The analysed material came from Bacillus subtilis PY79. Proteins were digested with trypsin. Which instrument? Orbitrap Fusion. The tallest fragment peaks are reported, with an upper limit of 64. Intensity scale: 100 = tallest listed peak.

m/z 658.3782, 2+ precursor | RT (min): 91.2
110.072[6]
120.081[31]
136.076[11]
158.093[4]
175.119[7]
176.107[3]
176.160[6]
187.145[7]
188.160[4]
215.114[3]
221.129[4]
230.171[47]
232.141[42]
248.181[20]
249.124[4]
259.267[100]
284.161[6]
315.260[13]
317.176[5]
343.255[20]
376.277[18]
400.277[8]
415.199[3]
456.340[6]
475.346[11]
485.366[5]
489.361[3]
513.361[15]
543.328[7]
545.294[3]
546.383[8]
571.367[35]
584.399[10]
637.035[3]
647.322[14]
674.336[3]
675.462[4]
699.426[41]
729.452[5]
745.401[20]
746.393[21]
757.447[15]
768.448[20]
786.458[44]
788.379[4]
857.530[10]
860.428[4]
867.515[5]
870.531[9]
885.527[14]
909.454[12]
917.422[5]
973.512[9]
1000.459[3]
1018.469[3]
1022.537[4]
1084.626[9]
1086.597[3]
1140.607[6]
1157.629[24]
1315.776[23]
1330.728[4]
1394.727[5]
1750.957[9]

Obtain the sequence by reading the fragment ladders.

Precursor m/z 658.3782, charge 2+, neutral mass 1314.742 Da.

y ions in order from the C-terminus, measured from water plus a proton (19.018):
y1 175.119: +156.101 = R
y2 232.141: +57.022 = G
y? 745.401: +513.260 = unidentified residues
y? 860.428: +115.027 = D
y? 973.512: +113.084 = L/I
From the last y ion up to MH+: 342.24 = L/I with the terminal +229.16

In the b series, reading runs from the N-terminus and begins at a proton (1.007):
b1 343.255: +342.248 = L/I with the terminal +229.16
b2 456.340: +113.085 = L/I
b3 571.367: +115.027 = D
b4 757.447: +186.080 = W
b5 870.531: +113.084 = L/I
b7 1084.626: +214.095 = a gap that may be D + V (this step gives no order)
Interval from the last b ion to the full peptide (MH+ less H2O): 213.11 = a gap that may be G + R, or N + V (this step gives no order)

That gives (+229.16)-LLDWL(214.095 Da)GR; these steps do not settle the rest. Mass does not tell L from I, so L stands for either.

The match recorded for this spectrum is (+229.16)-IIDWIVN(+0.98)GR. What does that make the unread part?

VN(+0.98) accounts for the 214.095 gap (calc. 214.095).
Peptide mass: 1314.750 Da (calculated).

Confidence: confident
What each peak is:
230.171 → whole tag
232.141 → y2
571.367 → b3
745.401 → y6
343.255 → b1
757.447 → b4
315.260 → a1
870.531 → b5
1084.626 → b7
973.512 → y8
175.119 → y1
456.340 → b2
729.452 → a4
860.428 → y7
158.093 → y1-NH3
215.114 → y2-NH3
415.199 → int IDW